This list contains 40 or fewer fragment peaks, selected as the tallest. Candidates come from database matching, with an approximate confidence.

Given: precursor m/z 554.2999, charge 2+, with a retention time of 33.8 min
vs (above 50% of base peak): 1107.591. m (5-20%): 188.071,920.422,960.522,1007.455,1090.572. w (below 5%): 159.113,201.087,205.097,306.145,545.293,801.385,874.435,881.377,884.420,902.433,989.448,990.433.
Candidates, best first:
1. RTLEAQRSF	toss-up
Neutral mass: 1106.585 Da
Assignments: 545.293 precursor-18(2+) | 1107.591 precursor
Looks chimeric with: VSNDRTQTW [z=2] - 205.097 y1 | 306.145 y2 | 801.385 b7 | 902.433 b8 | 920.422 y7 | 1007.455 y8

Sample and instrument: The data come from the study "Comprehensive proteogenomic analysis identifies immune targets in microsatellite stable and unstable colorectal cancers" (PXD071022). The sample under study is from Homo sapiens. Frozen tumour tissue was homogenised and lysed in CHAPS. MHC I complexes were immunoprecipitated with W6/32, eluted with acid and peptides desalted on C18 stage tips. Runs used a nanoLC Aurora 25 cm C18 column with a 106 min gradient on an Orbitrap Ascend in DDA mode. Protease: none. Acquisition was done on Orbitrap Ascend.